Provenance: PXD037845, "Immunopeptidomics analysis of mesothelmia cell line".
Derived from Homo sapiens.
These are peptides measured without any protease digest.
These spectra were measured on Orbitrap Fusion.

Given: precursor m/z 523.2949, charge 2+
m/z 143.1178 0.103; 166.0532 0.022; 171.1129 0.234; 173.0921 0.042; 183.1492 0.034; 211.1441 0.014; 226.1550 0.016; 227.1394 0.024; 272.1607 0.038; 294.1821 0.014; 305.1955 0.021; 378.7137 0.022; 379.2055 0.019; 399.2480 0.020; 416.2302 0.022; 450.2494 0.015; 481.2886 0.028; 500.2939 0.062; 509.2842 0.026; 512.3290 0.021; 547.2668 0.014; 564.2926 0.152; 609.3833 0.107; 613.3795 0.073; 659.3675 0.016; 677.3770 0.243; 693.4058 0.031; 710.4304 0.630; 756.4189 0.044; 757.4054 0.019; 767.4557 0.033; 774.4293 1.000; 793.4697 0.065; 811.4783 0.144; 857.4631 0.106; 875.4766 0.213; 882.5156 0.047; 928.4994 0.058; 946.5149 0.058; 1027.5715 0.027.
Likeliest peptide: VATPLNRKM[Oxidation]
ID confidence: 99%
Chemical formula: C44H80N14O13S
Precursor error: +0.2 ppm
Intensity explained: 91%
Bonds covered: 7 of 8
Protein match: Prenylcysteine oxidase 1 (PCYOX1, Q9UHG3)
Residues: 313-321
Species: Homo sapiens
Annotation: y6 at 774.4293, y6-CH4SO at 710.4304, y5 at 677.3770, b2 at 171.1129, y7 at 875.4766, y4 at 564.2926, y7-CH4SO at 811.4783, int. PLNRK at 609.3833, y7-H2O at 857.4631, a2 at 143.1178, y5-CH4SO at 613.3795, y4-CH4SO at 500.2939, y8 at 946.5149, y8-H2O at 928.4994, y8-CH4SO at 882.5156, int. AT at 173.0921, b3 at 272.1607, int. PL-CO at 183.1492, int. PLNR at 481.2886, y1 at 166.0532, int. LNRK at 512.3290, int. NRK at 399.2480, y6-NH3 at 757.4054, y6-NH3^2 at 379.2055, y3 at 450.2494, y4-NH3 at 547.2668, int. PL at 211.1441